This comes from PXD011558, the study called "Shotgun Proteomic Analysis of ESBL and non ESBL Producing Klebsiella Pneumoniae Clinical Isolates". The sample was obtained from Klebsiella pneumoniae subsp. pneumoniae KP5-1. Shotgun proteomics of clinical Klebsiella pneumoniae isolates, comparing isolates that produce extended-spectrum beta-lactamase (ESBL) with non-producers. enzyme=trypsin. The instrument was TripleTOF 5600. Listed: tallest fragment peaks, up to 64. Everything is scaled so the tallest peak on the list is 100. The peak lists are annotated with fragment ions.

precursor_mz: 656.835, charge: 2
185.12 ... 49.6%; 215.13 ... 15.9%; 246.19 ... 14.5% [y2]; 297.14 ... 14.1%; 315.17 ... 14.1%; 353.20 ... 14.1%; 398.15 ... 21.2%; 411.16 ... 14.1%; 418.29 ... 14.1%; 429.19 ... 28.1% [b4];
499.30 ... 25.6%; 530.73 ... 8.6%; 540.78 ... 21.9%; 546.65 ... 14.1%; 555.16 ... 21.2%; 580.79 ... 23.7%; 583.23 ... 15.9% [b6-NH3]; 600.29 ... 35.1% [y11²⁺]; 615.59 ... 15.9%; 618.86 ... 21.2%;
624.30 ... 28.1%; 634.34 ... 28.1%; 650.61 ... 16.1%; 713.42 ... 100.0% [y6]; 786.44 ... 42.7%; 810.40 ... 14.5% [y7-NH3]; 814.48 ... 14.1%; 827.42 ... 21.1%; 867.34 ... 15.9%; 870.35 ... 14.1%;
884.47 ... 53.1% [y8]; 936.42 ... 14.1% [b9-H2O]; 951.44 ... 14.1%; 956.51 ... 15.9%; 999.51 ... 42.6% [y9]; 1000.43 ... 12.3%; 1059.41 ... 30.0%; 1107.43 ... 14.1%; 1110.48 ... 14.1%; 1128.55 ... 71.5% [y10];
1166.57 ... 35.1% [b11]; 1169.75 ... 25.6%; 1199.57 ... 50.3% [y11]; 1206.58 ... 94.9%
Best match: IAEDGNPQELVK
How sure: 99%
Molecular formula: C56H93N15O21 | Backbone bonds with an ion: 7 of 11 | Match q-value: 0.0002 | Order not shown by the fragments: G5-N6, P7-L10